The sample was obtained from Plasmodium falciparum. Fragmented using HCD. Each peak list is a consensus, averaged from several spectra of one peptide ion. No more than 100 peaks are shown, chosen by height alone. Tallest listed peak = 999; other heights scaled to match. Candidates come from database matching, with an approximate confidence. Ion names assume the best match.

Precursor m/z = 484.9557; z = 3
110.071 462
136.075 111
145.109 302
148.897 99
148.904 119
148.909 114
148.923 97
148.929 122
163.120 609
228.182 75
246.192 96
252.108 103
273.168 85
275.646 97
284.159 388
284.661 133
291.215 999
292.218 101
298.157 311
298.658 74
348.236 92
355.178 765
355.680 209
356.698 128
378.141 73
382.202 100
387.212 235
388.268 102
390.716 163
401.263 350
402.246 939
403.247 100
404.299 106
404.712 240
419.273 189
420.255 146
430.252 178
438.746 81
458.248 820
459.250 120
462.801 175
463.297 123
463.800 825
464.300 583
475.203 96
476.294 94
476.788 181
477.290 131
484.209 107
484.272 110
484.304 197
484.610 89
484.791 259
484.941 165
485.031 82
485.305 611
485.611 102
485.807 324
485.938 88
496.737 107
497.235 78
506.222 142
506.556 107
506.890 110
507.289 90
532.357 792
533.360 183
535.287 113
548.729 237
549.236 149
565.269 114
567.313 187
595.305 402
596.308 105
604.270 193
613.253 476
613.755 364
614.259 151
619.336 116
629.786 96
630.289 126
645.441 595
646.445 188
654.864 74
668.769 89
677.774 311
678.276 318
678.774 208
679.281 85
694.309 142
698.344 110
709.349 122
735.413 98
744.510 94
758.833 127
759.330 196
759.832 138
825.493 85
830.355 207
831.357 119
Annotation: y1+ = 291.215, y2+ = 419.273, y3+ = 532.357, y4+ = 645.441, y5+ = 744.510, b1+ = 273.168, b2+ = 387.212, b3+ = 458.248, b4+ = 595.305, b4++ = 298.157, b5+ = 709.349, b5++ = 355.178, b6++ = 404.712, y2-H2O+ = 401.263, y2-NH3+ = 402.246, a3+ = 430.252, a4+ = 567.313, int HN = 252.108, immonium H = 110.071, intact tag = 145.109, y1+ M+1 = 292.218, b4++ M+1 = 298.658, b5++ M+1 = 355.680, y2-NH3+ M+1 = 403.247, b3+ M+1 = 459.250, y3+ M+1 = 533.360, b4+ M+1 = 596.308, y4+ M+1 = 646.445
Peptide matches:
1. (+144.10)-QNAHNVLIQK(+144.10) (secure, 99%)
Modified residues: an iTRAQ 4-plex tag on the N-terminus and an iTRAQ 4-plex tag on K10; Share of listed intensity explained: 43%; Bonds covered: 9 of 9